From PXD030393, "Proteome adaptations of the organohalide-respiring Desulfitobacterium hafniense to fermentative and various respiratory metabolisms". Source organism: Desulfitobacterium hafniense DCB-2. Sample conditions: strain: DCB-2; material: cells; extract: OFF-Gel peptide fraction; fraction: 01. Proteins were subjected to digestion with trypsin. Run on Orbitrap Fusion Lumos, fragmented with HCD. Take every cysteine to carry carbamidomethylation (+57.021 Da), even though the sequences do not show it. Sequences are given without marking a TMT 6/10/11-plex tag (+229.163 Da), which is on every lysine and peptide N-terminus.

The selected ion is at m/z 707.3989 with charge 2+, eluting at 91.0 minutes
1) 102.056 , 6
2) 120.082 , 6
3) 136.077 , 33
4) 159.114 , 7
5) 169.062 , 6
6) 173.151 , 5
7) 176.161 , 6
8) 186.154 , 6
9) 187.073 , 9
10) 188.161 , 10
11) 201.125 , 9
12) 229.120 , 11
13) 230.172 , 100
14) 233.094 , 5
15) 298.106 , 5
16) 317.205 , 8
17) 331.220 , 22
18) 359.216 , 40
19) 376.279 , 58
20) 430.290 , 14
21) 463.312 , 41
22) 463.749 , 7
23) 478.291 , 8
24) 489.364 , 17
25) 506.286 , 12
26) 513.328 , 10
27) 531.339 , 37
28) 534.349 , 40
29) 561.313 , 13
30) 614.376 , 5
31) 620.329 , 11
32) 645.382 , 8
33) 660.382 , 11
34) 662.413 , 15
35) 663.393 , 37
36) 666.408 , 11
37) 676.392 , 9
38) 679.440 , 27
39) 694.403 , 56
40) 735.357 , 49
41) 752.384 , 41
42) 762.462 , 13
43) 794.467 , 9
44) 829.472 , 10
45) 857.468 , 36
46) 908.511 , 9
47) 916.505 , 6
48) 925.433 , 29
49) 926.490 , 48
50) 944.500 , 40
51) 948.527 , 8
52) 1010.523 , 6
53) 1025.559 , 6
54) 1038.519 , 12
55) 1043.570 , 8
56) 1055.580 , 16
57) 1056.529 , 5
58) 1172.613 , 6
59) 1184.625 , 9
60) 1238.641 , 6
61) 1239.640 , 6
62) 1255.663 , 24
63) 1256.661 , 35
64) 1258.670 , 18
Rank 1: EFNDW(kyn)LK
Certainty: fairly confident, 90%
Modifications: oxidation to kynurenine on W5; Precursor error: +9.0 ppm; From protein: Chaperone protein HtpG (htpG, Q24VT7); Protein positions: 497-503; Taxon: Desulfitobacterium hafniense
Annotated peaks:
1) 102.056 , 6 (immonium E)
2) 120.082 , 6 (immonium F)
3) 136.077 , 33 (unknown)
4) 159.114 , 7 (unknown)
5) 169.062 , 6 (unknown)
6) 173.151 , 5 (unknown)
7) 176.161 , 6 (unknown)
8) 186.154 , 6 (unknown)
9) 187.073 , 9 (unknown)
10) 188.161 , 10 (unknown)
11) 201.125 , 9 (unknown)
12) 229.120 , 11 (unknown)
13) 230.172 , 100 (intact tag)
14) 233.094 , 5 (unknown)
15) 298.106 , 5 (unknown)
16) 317.205 , 8 (unknown)
17) 331.220 , 22 (a1)
18) 359.216 , 40 (b1)
19) 376.279 , 58 (y1)
20) 430.290 , 14 (unknown)
21) 463.312 , 41 (unknown)
22) 463.749 , 7 (unknown)
23) 478.291 , 8 (a2)
24) 489.364 , 17 (y2)
25) 506.286 , 12 (b2)
26) 513.328 , 10 (unknown)
27) 531.339 , 37 (unknown)
28) 534.349 , 40 (unknown)
29) 561.313 , 13 (unknown)
30) 614.376 , 5 (unknown)
31) 620.329 , 11 (b3)
32) 645.382 , 8 (unknown)
33) 660.382 , 11 (unknown)
34) 662.413 , 15 (y3-NH3)
35) 663.393 , 37 (unknown)
36) 666.408 , 11 (unknown)
37) 676.392 , 9 (unknown)
38) 679.440 , 27 (y3)
39) 694.403 , 56 (unknown)
40) 735.357 , 49 (b4)
41) 752.384 , 41 (unknown)
42) 762.462 , 13 (unknown)
43) 794.467 , 9 (y4)
44) 829.472 , 10 (unknown)
45) 857.468 , 36 (unknown)
46) 908.511 , 9 (y5)
47) 916.505 , 6 (unknown)
48) 925.433 , 29 (b5)
49) 926.490 , 48 (unknown)
50) 944.500 , 40 (unknown)
51) 948.527 , 8 (unknown)
52) 1010.523 , 6 (a6)
53) 1025.559 , 6 (unknown)
54) 1038.519 , 12 (b6)
55) 1043.570 , 8 (unknown)
56) 1055.580 , 16 (y6)
57) 1056.529 , 5 (unknown)
58) 1172.613 , 6 (unknown)
59) 1184.625 , 9 (unknown)
60) 1238.641 , 6 (unknown)
61) 1239.640 , 6 (unknown)
62) 1255.663 , 24 (unknown)
63) 1256.661 , 35 (unknown)
64) 1258.670 , 18 (unknown)